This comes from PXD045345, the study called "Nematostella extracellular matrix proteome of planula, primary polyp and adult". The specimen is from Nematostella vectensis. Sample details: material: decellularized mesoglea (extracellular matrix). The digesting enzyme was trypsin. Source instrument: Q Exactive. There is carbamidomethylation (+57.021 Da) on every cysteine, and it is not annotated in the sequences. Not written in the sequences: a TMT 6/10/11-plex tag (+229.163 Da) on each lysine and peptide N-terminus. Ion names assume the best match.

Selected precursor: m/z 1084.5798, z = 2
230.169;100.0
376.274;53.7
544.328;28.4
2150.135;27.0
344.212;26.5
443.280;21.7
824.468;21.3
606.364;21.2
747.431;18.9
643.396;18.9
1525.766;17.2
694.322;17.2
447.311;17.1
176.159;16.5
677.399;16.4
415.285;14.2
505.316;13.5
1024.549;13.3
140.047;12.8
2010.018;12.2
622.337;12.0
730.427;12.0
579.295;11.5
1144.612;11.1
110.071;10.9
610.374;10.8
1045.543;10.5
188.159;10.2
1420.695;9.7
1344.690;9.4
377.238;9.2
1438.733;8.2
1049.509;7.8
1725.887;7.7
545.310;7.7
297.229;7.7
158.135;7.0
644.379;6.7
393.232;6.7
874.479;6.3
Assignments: 230.17 is cleaved tag; 344.21 is b1; 376.27 is y1; 415.29 is a2; 443.28 is b2; 505.32 is y2; 544.33 is b3; 606.36 is y3; 643.40 is b4; 677.40 is y4; 730.43 is b5; 824.47 is y5; 874.48 is b7; 1024.55 is y7; 1045.54 is b9; 1144.61 is b10; 1344.69 is b12; 1438.73 is y12; 1525.77 is y13; 1725.89 is y15
Best hit: NVTVSGSGNVAQ[Deamidated]FATEK (98%)
Formula: C88[13C]8H156N22[15N]2O32
Mass error: -3.5 ppm
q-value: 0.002
Organism: Nematostella vectensis
Precursor neutral mass: 2167.145 Da
Residues whose order the peaks leave open: G6-S7, G8-N9, A11-Q12